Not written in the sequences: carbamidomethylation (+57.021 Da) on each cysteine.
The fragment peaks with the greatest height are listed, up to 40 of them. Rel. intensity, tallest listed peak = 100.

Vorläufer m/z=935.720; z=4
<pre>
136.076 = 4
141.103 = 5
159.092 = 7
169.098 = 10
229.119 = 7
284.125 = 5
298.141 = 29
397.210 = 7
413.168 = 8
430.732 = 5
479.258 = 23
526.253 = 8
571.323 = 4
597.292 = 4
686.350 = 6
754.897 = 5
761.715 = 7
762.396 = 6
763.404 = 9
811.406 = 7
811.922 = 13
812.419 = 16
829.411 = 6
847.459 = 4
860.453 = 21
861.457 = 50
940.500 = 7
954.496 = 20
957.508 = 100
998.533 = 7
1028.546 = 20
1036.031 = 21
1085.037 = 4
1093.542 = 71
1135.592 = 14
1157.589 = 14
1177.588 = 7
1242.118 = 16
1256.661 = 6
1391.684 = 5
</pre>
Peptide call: RISVDDALQHPYINVWYDPAEVEAPPPQIYDK isolated at M+1
Posterior probability: 90%
PTMs: none
Formula: C172H252N42O52
Intensity explained: 95%
Protein's organism: Homo sapiens
Observed mass: 3738.851 Da (M+1 peak)
Explained peaks: imm(Y) at 136.08, int PA-28 at 141.10, imm(W) at 159.09, int PA at 169.10, int EV at 229.12, int DPA at 284.13, int PAE at 298.14, int PAEV at 397.21, int DPAE at 413.17, y7^2 at 430.73, y8^2 at 479.26, int PAEVE at 526.25, b5 at 571.32, int PAEVEA at 597.29, b6 at 686.35, b13^2 at 754.90, b19^3 at 761.72, y6 at 763.40, b14^2 at 811.92, b14^2 isotope at 812.42, y7 at 860.45, b15^2 at 861.46, b16^2 at 954.50, y8 at 957.51, b9 at 998.53, y9 at 1028.55, b17^2 at 1036.03, b18-17^2 at 1085.04, b18^2 at 1093.54, b10 at 1135.59, y10 at 1157.59, b20^2 at 1177.59, b21^2 at 1242.12, y11 at 1256.66, b24^2 at 1391.68

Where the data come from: Source species: Homo sapiens. Protein cleavage by trypsin. The technique used to fragment the peptides was HCD.